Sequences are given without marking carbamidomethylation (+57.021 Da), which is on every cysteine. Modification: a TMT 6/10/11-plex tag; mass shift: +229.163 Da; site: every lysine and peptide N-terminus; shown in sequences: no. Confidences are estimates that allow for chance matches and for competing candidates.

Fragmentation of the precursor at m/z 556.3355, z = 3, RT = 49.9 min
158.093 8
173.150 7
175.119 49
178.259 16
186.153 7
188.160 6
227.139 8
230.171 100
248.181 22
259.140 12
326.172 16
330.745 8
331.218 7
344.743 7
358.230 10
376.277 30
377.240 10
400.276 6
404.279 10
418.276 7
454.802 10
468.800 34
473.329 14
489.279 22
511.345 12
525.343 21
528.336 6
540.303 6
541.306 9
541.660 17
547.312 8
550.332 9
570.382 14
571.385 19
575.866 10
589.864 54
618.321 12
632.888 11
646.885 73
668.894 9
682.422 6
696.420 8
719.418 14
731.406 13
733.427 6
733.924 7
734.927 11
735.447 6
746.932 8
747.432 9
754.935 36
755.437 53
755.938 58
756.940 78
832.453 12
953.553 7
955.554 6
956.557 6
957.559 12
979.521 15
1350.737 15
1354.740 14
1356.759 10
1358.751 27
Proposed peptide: TKFTIENVTR
Conf.: 99%
Could also be: none close
Modifications: only the fixed ones | Formula: C69[13C]8H129N17[15N]2O21 | Error: +1.6 ppm | Backbone bonds with an ion: 9 of 9 | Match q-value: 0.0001 | Neutral mass: 1665.985 Da | Residues whose order the peaks leave open: none
Annotation:
- 158.093: y1-NH3+
- 175.119: y1+
- 230.171: cleaved tag
- 259.140: y2-NH3+
- 331.218: b1+
- 344.743: b2++
- 418.276: b3++
- 468.800: b4++
- 489.279: y4+
- 525.343: b5++
- 550.332: parent-H2O+++
- 589.864: b6++
- 618.321: y5+
- 646.885: b7++
- 668.894: y9++
- 696.420: b8++
- 731.406: y6+
- 832.453: y7+
- 979.521: y8+

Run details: The sample derives from Cricetulus griseus. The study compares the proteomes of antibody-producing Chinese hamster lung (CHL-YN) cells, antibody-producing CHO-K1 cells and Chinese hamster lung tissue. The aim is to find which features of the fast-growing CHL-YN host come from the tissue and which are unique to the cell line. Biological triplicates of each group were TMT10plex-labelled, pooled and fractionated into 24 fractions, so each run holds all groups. The proteins underwent trypsin digestion. Tandem mass spectra were obtained on Orbitrap Fusion Lumos by means of HCD fragmentation.